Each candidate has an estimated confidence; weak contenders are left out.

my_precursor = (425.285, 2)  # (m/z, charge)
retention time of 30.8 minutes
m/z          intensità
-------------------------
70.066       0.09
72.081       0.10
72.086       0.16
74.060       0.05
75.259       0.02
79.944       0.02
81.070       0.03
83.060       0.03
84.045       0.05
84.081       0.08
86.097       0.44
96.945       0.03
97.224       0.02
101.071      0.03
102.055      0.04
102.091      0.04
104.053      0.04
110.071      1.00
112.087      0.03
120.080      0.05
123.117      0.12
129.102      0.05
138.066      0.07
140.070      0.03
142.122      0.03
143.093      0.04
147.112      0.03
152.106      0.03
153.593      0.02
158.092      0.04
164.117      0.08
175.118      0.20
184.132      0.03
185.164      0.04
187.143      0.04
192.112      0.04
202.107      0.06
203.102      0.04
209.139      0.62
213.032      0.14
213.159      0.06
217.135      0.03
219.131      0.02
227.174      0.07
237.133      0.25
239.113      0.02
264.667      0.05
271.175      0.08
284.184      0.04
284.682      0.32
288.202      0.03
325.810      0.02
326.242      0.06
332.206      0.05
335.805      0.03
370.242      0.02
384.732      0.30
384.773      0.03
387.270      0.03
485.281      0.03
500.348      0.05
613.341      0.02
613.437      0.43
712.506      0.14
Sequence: HVLLVIR
Match probability: 99%
Formula: C40H72N12O8 | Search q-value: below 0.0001 | From protein: DUF3592 domain-containing protein (NITMOv2_1064, A0A0K2G981) | Observed mass: 848.555 Da
Fragment annotation: 175.12 (y1); 288.20 (y2); 387.27 (y3); 500.35 (y4); 613.44 (y5); 712.51 (y6); 237.13 (b2); 158.09 (y1-17); 271.18 (y2-17); 370.24 (y3-17); 332.21 (b3-18); 209.14 (a2); 185.16 (internal VL-28); 213.16 (internal VL); 227.17 (internal LL); 326.24 (internal VLL); 72.08 (imm V); 86.10 (imm L/I); 110.07 (imm H); 112.09 (imm R-17)

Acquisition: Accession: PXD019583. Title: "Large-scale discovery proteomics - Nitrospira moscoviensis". The origin of the sample is Nitrospira moscoviensis. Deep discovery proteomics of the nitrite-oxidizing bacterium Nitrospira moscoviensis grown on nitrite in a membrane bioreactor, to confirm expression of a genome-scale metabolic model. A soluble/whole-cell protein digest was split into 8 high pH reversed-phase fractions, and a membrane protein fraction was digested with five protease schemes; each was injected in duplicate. Conditions of this sample: run type: fraction series; strain: M-1; genome: NZ_CP011801.1; material: cells; medium: NOB mineral salts medium with nitrite; setting: membrane bioreactor, steady state; extract: soluble protein fraction, high pH reversed-phase fractionated; fraction: high pH fraction 8. Enzymatic digestion was performed using trypsin. Instrument of acquisition: Q Exactive.